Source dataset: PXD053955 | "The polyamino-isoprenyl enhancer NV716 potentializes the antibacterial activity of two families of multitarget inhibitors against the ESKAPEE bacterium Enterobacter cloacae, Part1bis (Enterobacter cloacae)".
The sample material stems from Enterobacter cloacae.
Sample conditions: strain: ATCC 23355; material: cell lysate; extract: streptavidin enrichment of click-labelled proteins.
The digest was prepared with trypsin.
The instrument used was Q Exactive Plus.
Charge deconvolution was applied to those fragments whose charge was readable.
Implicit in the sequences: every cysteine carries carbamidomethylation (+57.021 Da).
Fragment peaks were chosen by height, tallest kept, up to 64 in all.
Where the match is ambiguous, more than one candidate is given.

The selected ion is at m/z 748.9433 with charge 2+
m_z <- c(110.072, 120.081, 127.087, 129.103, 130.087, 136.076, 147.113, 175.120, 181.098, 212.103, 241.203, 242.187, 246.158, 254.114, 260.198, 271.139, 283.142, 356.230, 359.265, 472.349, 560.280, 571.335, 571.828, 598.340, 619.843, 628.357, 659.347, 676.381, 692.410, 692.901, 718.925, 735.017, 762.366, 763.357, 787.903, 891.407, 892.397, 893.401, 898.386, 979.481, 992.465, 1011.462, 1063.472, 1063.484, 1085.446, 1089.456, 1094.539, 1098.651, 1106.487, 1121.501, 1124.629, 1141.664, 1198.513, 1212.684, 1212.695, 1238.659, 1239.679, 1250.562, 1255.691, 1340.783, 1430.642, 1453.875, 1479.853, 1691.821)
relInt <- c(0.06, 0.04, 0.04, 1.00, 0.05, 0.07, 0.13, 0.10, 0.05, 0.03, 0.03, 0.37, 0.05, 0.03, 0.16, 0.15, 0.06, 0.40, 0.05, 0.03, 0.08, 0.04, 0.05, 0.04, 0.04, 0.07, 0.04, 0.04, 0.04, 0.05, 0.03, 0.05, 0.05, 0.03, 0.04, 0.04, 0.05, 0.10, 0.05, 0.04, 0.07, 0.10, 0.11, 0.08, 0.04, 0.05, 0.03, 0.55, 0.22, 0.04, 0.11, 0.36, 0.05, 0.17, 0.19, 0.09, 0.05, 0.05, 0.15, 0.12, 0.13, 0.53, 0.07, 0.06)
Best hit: IKNPNTGK(carb)EIIVK
Probability correct: 75%
Precursor neutral mass: 1495.872 Da
Fragment assignments:
ion	m/z
y1-H2O	129.103
b3	356.230
b2	242.187
y10	1141.664
y11	1255.691
y1	147.113
y10-NH3	1124.629
y11-NH3	1238.659
y11^2	628.357
y1-NH3	130.087
y3	359.265
y12^2	692.410
y10^2	571.335
y11-NH3^2	619.843
y4	472.349